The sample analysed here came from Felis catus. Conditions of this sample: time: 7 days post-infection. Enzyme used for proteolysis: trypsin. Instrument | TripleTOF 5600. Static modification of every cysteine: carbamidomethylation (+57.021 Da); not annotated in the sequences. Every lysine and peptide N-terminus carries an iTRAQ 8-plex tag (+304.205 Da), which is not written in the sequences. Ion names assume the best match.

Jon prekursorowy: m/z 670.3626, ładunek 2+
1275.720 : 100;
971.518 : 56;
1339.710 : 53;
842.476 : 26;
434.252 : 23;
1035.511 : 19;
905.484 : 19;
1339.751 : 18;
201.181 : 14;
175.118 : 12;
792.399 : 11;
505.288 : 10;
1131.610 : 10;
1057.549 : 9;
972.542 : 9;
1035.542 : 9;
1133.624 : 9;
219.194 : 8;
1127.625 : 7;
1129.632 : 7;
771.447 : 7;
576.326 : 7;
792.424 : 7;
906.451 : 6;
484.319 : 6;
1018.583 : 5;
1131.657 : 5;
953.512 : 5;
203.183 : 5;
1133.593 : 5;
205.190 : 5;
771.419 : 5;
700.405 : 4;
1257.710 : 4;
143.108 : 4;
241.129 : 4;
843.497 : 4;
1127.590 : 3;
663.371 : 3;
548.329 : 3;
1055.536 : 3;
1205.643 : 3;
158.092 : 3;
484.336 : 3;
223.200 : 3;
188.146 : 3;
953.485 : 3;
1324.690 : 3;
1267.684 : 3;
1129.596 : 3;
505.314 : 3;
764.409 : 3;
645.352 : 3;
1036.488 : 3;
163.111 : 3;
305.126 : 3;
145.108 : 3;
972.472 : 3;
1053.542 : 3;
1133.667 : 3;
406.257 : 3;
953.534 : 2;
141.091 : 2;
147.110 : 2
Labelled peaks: 175.12 y1 +R, 548.33 y4 +LLM(+15.99), 764.41 y6 +SE, 434.25 b1 +E, 505.29 b2 +A, 576.33 b3 +A, 663.37 b4 +S, 792.40 b5 +E, 905.48 b6 +L, 1018.58 b7 +L, 158.09 y1-NH3, 305.13 y2-NH3, 484.32 y4-CH4SO, 645.35 b4-H2O, 406.26 a1, 1339.71 parent
ID: EAASELLM(+15.99)R
Probability correct: 99%
Other candidates: -
Matched intensity: 28%; Bonds covered: 8 of 8; Protein match: Spectrin beta chain (SPTBN1, A0ABI7VQT8); Residues: 1262-1270; Taxon: Felis catus; Observed mass: 1338.711 Da; Order taken from the database: none